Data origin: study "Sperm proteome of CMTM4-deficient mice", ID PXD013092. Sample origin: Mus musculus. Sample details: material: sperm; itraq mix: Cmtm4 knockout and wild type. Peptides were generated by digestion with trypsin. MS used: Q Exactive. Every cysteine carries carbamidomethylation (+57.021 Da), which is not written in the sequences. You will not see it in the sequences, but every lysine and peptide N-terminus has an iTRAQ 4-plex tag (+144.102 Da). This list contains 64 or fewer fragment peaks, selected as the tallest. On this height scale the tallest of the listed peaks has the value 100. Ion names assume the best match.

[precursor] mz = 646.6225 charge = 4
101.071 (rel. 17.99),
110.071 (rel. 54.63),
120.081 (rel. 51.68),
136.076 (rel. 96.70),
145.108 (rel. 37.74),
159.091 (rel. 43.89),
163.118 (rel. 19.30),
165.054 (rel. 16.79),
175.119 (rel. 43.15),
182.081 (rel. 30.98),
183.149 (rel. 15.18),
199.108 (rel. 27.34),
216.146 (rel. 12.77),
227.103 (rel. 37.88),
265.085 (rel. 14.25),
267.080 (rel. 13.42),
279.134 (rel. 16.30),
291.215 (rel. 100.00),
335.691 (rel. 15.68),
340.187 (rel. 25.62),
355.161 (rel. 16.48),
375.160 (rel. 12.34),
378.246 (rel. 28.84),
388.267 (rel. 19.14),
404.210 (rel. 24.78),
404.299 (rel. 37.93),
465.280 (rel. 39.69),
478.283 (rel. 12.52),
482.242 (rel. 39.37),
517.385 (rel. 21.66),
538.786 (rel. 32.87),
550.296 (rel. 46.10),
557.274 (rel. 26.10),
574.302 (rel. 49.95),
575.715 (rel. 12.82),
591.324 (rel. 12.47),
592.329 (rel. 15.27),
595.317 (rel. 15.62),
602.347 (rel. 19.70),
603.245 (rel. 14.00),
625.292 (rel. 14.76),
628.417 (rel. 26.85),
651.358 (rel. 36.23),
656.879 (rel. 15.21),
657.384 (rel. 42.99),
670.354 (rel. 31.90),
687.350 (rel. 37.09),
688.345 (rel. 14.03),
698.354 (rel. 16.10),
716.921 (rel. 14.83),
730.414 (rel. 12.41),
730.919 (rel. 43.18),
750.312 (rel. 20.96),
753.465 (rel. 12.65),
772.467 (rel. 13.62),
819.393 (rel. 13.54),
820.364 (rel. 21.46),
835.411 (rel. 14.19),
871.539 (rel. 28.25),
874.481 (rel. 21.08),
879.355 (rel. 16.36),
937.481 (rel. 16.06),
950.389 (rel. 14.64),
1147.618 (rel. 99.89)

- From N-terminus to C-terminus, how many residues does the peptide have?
  Length: 21 residues.

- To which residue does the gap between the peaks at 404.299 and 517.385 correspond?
  The gap equals 113.086 and corresponds to leucine or isoleucine (L/I), which has a residue mass of 113.084.

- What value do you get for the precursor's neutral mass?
  With 1.00728 as the proton mass, (m/z − 1.00728) × 4 = 2582.461 Da.

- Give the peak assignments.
  - y1 +K, 291.215
- y2 +I, 404.299
- y3 +I, 517.385
- y6 +PEQ, 871.539
- b6, 698.354
- b7 +H, 835.411
- b8++ +Q, 482.242
- b9++ +L, 538.786
- b10++ +A, 574.302
- b12++ +PE, 687.350
- y4-NH3, 628.417
- internal PEL, 340.187
- internal PEQ, 355.161
- imm(Q), 101.071
- imm(H), 110.071
- whole tag, 145.108

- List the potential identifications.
  GPGDNLHQLAPELILPEQIIK (prob. 99%)

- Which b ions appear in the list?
  b6, b7, b8, b9, b10 and b12.

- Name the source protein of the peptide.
  Testis-expressed protein 47 (Tex47, Q9D5W8), residues 195 to 215.